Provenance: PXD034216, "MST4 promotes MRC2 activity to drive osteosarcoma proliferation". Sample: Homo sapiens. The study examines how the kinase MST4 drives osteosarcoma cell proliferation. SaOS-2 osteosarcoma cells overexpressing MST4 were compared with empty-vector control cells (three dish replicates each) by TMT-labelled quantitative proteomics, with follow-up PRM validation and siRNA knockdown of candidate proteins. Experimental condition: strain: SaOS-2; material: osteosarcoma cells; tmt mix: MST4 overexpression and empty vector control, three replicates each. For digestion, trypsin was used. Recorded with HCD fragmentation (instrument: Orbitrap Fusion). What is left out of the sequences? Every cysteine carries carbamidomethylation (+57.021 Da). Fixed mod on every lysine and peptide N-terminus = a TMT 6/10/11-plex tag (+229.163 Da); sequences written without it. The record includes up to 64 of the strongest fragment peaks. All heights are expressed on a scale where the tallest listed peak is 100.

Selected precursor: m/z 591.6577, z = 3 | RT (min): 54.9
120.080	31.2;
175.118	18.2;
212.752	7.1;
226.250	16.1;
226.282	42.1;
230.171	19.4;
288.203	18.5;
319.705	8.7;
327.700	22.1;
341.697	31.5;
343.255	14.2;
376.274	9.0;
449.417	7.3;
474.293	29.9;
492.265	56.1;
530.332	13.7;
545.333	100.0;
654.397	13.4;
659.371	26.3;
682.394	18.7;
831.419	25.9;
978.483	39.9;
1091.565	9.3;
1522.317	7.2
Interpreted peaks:
| m/z | ion |
|---|---|
| 175.12 | y1 +R |
| 288.20 | y2 +I |
| 530.33 | y4 +LE |
| 659.37 | y5 +E |
| 831.42 | y7 +GD |
| 978.48 | y8 +F |
| 1091.57 | y9 +L |
| 343.26 | b1 +L |
| 474.29 | b2 +M |
| 545.33 | b3 +A |
| 682.39 | b4 +H |
| 341.70 | b4++ |
| 654.40 | a4 |
| 120.08 | Imm-F |
| 230.17 | tag ion |
Best match: LMAHLFGDELEIR (prob. 0.99)
Modified residues: only the fixed ones | Molecular formula: C77[13C]4H130N19[15N]O22S | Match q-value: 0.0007 | Protein match: Phenylalanine--tRNA ligase, mitochondrial (FARS2, O95363) | Protein positions: 250-262 | Taxon: Homo sapiens | Observed mass: 1771.951 Da | Stretches of unproven order: G7-D8, L10-E11